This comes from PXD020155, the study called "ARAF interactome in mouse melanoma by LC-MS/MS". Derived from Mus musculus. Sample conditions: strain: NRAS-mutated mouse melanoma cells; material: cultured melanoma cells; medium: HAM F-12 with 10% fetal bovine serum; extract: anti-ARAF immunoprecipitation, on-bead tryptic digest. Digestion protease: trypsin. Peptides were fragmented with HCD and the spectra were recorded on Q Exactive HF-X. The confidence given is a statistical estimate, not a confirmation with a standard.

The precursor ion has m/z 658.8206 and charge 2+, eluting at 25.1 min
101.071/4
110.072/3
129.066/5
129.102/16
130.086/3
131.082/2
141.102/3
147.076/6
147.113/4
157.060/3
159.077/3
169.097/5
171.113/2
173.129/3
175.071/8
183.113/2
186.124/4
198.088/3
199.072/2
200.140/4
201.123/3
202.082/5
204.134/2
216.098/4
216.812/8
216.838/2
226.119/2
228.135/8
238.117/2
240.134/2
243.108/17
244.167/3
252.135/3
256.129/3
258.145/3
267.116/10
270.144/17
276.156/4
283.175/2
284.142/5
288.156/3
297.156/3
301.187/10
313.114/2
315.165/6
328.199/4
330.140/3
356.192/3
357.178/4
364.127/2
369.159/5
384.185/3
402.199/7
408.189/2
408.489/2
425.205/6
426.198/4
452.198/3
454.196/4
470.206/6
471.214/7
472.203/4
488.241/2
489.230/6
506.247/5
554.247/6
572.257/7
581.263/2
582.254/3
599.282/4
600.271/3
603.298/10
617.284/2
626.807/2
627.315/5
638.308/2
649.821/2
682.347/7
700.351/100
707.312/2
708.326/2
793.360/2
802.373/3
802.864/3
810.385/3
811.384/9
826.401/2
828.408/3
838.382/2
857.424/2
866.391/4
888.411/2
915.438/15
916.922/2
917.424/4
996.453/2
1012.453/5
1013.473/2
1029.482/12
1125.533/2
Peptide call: SSLNSQPPTEEK
P(correct): 0.99
Elemental formula: C54H89N15O23
Mass error: +0.8 ppm
Share of listed intensity explained: 60%
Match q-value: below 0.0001
From protein: E3 ubiquitin-protein ligase MYCBP2 (Mycbp2, Q7TPH6)
Location: 3142-3153
Order not shown by the fragments: T9-E10
Interpreted peaks: imm Q at 101.071; y1-H2O+ at 129.102; y1-NH3+ at 130.086; a2+ at 147.076; y1+ at 147.113; b2-H2O+ at 157.060; SL-CO internal at 173.129; b2+ at 175.071; SL-H2O internal at 183.113; SQ-H2O internal at 198.088; LN-CO internal at 200.140; SL internal at 201.123; NS internal at 202.082; SQ internal at 216.098; QP internal at 226.119; LN internal at 228.135; y2-H2O+ at 258.145; b3-H2O+ at 270.144; y2+ at 276.156; b3+ at 288.156; SLN-H2O internal at 297.156; SLN internal at 315.165; NSQ internal at 330.140; b4-H2O+ at 384.185; b4+ at 402.199; PPTE internal at 425.205; b5-H2O+ at 471.214; b5-NH3+ at 472.203; b5+ at 489.230; y4+ at 506.247; PPTEE internal at 554.247; b6-H2O+ at 599.282; y5+ at 603.298; b6+ at 617.284; y6-H2O+ at 682.347; y6+ at 700.351; y7+ at 828.408; y8+ at 915.438; y9-NH3+ at 1012.453; y9+ at 1029.482; y10-NH3+ at 1125.533